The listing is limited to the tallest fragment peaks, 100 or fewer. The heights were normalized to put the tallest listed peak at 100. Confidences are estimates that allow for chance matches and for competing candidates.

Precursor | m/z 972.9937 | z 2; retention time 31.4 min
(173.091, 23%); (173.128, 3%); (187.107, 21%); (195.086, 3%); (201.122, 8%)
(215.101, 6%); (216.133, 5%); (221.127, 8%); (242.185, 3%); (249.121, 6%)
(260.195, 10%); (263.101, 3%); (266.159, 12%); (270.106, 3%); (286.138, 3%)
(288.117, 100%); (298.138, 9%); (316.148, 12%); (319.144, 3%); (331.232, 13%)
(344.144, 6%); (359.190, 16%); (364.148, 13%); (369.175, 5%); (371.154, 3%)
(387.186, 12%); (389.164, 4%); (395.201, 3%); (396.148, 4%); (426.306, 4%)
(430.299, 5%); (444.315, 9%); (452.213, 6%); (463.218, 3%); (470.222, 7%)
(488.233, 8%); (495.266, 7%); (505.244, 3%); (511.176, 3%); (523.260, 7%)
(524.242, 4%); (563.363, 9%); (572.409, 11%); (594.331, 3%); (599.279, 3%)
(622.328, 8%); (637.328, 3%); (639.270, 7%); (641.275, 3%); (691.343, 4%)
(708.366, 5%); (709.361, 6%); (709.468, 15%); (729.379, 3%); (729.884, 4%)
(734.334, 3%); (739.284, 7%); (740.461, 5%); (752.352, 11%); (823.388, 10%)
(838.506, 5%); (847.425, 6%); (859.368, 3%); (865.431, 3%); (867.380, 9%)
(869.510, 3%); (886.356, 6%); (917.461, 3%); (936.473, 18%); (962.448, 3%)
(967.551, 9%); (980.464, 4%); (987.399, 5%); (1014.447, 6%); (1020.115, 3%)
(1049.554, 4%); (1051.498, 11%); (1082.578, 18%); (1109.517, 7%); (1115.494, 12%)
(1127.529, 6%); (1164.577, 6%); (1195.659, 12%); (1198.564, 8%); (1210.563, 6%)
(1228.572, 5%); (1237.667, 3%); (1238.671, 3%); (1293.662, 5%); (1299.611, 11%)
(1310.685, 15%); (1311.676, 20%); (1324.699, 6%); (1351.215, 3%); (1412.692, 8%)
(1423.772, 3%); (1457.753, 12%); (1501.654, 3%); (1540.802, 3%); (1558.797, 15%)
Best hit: TADVTFDIDEEHKLAIK
Assignment confidence: high, 99%
Competing matches: nothing close
Matched intensity: 51%; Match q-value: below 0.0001; Protein match: Type III restriction enzyme, res subunit (Fjoh_2849, A5FG06); Residues: 408-424; Taxon: Flavobacterium johnsoniae; Neutral mass: 1943.973 Da; Order not fixed by the main ion series: T1-A2, I16-K17
Labelled peaks:
mz,ion
173.091,b2
242.185,y2-H2O
260.195,y2
270.106,b3-H2O
286.138,internal-ADV
288.117,b3
298.138,internal-DVT-H2O
316.148,internal-DVT
331.232,y3
344.144,internal-DID
359.190,a4
364.148,internal-TFD
369.175,b4-H2O
387.186,b4
395.201,internal-EHK
396.148,internal-EEH
426.306,y4-H2O
444.315,y4
463.218,internal-DVTF
470.222,b5-H2O
488.233,b5
511.176,internal-DEEH
524.242,internal-EEHK
572.409,y5
709.468,y6
729.379,y12^2
729.884,y12^2 isotope
838.506,y7
967.551,y8
1082.578,y9
1195.659,y10
1293.662,y11-NH3
1310.685,y11
1457.753,y12
1540.802,y13-H2O
1558.797,y13

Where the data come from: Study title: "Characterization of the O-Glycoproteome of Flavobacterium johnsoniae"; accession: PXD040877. Sample: Flavobacterium johnsoniae UW101. Conditions of this sample: strain: UW101; material: soluble fraction; extract: SDS-PAGE gel bands, trypsin digest. Digestion enzyme: trypsin. The measurements were made on Orbitrap Fusion Lumos.